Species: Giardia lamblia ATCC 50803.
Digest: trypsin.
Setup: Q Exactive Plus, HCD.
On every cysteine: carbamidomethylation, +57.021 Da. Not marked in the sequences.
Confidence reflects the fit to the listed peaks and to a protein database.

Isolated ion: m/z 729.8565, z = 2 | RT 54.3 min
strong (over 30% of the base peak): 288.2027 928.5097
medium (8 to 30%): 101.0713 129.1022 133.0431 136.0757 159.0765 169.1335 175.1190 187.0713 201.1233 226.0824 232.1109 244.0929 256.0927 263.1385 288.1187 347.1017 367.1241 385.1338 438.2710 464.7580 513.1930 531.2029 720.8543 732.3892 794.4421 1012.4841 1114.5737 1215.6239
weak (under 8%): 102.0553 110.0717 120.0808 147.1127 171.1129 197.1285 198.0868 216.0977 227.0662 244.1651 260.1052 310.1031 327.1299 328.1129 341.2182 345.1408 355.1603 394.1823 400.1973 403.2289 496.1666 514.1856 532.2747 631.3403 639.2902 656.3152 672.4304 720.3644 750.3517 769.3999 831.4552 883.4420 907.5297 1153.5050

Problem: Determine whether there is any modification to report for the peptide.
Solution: No modifications to list.

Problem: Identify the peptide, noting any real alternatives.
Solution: QDTGEPVTVEDLR
Confidence: 99%
Could also be: none

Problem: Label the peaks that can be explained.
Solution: {"175.1190": "y1", "288.2027": "y2", "403.2289": "y3", "532.2747": "y4", "631.3403": "y5", "732.3892": "y6", "831.4552": "y7", "928.5097": "y8", "464.7580": "y8^2", "1114.5737": "y10", "1215.6239": "y11", "244.0929": "b2", "345.1408": "b3", "531.2029": "b5", "226.0824": "b2-H2O", "227.0662": "b2-NH3", "327.1299": "b3-H2O", "328.1129": "b3-NH3", "385.1338": "b4-NH3", "513.1930": "b5-H2O", "1153.5050": "b11-H2O", "101.0713": "a1", "216.0977": "a2", "720.8543": "parent-H2O^2", "159.0765": "internal TG", "169.1335": "internal PV-CO", "187.0713": "internal GE", "197.1285": "internal PV", "201.1233": "internal VT", "288.1187": "internal TGE", "102.0553": "Imm-E"}

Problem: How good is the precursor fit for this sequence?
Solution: Theory gives m/z 729.8572; the error is then -0.9 ppm.

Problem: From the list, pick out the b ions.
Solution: b2, b3 and b5.

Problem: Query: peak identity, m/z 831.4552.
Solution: m/z 831.4552 corresponds to y7, i.e. the last 7 residues (VTVEDLR), charge 1+.